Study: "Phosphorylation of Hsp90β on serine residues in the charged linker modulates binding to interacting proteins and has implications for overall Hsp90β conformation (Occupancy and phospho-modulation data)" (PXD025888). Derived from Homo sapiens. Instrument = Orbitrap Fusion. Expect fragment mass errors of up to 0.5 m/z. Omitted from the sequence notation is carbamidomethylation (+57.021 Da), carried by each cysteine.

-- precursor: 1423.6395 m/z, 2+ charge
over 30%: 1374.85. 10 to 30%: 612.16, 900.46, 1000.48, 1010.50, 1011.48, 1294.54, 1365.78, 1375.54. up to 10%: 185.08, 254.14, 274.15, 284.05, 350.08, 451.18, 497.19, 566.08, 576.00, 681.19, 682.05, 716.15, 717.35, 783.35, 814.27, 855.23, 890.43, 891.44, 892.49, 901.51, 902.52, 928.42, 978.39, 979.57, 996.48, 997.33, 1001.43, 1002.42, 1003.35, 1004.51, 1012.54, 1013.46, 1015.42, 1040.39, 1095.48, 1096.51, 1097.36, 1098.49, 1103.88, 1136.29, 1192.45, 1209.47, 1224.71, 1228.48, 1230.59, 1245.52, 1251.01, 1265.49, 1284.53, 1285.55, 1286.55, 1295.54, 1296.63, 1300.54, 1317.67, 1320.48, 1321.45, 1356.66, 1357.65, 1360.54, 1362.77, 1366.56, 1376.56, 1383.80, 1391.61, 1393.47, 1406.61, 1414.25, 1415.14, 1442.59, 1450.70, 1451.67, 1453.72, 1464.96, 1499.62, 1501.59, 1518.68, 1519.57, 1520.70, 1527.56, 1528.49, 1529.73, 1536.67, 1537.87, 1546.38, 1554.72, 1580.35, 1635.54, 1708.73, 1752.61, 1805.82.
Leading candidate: unknown